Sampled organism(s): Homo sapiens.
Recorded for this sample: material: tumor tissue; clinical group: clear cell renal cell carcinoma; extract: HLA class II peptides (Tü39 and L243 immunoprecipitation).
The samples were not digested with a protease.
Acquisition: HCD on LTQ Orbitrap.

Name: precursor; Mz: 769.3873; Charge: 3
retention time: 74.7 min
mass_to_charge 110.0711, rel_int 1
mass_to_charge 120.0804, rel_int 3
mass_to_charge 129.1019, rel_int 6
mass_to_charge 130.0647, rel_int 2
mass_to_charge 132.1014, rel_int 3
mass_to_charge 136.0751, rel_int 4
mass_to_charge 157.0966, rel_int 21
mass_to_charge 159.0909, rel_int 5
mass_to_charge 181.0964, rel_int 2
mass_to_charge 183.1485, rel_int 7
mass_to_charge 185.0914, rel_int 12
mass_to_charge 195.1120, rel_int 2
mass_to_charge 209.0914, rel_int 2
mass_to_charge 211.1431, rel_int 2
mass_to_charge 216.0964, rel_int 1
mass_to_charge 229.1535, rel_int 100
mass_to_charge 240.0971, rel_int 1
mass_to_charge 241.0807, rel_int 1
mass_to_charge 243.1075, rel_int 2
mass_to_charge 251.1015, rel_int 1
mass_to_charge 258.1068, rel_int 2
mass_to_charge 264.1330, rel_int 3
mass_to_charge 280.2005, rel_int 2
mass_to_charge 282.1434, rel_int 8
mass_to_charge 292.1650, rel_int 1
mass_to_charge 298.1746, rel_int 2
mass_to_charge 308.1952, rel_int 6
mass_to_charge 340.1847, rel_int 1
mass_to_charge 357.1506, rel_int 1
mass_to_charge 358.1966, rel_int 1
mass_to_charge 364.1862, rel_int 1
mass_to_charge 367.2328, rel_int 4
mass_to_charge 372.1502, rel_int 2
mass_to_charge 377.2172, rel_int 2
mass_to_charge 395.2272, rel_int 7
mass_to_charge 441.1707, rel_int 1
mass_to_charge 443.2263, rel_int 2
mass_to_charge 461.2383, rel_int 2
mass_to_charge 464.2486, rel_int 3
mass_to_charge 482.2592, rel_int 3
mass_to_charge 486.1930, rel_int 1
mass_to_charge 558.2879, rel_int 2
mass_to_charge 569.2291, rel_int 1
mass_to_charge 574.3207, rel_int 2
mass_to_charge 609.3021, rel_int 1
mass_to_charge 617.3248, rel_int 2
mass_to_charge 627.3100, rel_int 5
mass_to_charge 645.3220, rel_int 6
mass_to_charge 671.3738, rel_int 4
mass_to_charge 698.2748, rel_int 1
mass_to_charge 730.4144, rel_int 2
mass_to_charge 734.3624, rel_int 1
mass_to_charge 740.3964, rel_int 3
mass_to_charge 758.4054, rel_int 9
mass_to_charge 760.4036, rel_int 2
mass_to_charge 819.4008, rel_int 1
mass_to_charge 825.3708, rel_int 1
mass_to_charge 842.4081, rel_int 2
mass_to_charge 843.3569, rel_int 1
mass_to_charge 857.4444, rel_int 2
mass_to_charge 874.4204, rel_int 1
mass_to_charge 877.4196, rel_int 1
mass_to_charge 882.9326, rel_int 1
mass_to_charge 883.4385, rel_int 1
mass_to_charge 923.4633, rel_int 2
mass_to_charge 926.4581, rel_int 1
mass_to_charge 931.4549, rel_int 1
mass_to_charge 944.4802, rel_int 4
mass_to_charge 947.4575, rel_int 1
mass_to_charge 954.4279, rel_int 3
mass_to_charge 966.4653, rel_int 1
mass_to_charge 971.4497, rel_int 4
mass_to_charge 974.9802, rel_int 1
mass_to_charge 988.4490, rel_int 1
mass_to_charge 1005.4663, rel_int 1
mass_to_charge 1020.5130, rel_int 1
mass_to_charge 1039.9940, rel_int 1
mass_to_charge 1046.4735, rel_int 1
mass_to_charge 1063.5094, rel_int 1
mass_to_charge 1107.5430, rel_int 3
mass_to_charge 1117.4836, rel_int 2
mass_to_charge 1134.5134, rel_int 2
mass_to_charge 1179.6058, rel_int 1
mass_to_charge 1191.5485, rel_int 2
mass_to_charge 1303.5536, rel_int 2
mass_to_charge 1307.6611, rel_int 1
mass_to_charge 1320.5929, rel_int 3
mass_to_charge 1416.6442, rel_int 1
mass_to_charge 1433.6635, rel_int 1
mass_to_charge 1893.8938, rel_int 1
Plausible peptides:
  SPPISYIWYKQQTNNQEPI 99%
Calculated monoisotopic mass: 2305.1379 Da
Bonds covered: 11 of 18
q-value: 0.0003
From protein: V-set and immunoglobulin domain-containing protein 4 (VSIG4, Q9Y279)
Order not shown by the fragments: S1-P2, K10-Q16
Assigned peaks: 229.1535 -> y2, 157.0966 -> a2, 185.0914 -> b2, 758.4054 -> b7, 282.1434 -> b3, 395.2272 -> b4, 645.3220 -> b6, 308.1952 -> internal PPI, 627.3100 -> b6-H2O, 159.0909 -> Imm-W, 671.3738 -> internal PPISYI, 136.0751 -> Imm-Y, 367.2328 -> a4, 944.4802 -> b8, 464.2486 -> b5-H2O, 1107.5430 -> b9, 482.2592 -> b5, 740.3964 -> b7-H2O, 132.1014 -> y1, 264.1330 -> b3-H2O, 377.2172 -> b4-H2O, 558.2879 -> internal PPISY, 298.1746 -> internal PIS, 461.2383 -> internal PISY, 211.1431 -> y2-H2O, 730.4144 -> a7, 574.3207 -> internal PISYI, 258.1068 -> internal QE, 617.3248 -> a6, 760.4036 -> internal PISYIW, 372.1502 -> internal NQE, 243.1075 -> internal NQ, 195.1120 -> internal PP, 1893.8938 -> y15-H2O, 357.1506 -> internal NNQ, 340.1847 -> y3-H2O, 240.0971 -> internal QE-H2O, 947.4575 -> y15-H2O 2+, 251.1015 -> internal SY, 486.1930 -> internal NNQE, 216.0964 -> internal TN, 966.4653 -> b16-NH3 2+, 292.1650 -> internal YK, 974.9802 -> b16 2+, 358.1966 -> y3, 364.1862 -> internal ISY